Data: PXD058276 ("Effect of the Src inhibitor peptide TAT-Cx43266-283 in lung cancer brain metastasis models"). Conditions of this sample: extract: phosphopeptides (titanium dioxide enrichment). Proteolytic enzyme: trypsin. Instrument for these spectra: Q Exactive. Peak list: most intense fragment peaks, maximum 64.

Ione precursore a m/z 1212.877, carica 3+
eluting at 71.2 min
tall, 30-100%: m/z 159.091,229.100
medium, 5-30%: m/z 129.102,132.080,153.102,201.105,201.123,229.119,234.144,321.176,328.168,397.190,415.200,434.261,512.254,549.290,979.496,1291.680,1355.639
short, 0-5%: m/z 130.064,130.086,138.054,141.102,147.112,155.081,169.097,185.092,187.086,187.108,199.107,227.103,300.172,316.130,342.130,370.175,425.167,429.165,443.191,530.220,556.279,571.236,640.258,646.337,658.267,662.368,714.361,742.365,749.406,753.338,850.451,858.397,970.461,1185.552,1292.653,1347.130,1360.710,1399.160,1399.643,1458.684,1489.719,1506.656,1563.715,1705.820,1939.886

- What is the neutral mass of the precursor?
  By the relation M = (m/z − 1.00728) × 3, M is 3635.609 Da.

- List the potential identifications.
  1. DLWPMVSPEDTQSLSFSEES[Phospho]PSKETSLDISSK - 0.95

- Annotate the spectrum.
  147.112 → y1
234.144 → y2
321.176 → y3
434.261 → y4
549.290 → y5
662.368 → y6
749.406 → y7
850.451 → y8
979.496 → y9
1291.680 → y12
646.337 → y12++
1458.684 → y13
229.119 → b2
415.200 → b3
512.254 → b4
742.365 → b6
1399.643 → b12
129.102 → y1-H2O
130.086 → y1-NH3
1360.710 → y13-H3PO4
1489.719 → y14-H3PO4
1705.820 → y16-H3PO4
1939.886 → y18-H3PO4
970.461 → y18-H3PO4++
1355.639 → y25-H3PO4++
1399.160 → y26-H3PO4++
397.190 → b3-H2O
201.123 → a2
714.361 → a6
169.097 → internal VS-H2O
185.092 → internal SP
187.108 → internal VS
199.107 → internal PE-CO
201.105 → internal PM-CO
227.103 → internal PE
229.100 → internal PM
300.172 → internal LW
328.168 → internal PMV
342.130 → internal PED
429.165 → internal SPED
571.236 → internal PEDTQ
658.267 → internal PEDTQS
159.091 → Imm-W

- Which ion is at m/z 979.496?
  The ion y9 gives the peak at m/z 979.496; it corresponds to the last 9 residues (ETSLDISSK), charge 1+.

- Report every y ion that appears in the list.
  y1, y2, y3, y4, y5, y6, y7, y8, y9, y12 and y13.

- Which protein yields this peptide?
  Microtubule-associated protein 1A (Map1a, Q9QYR6), residues 1171 to 1202.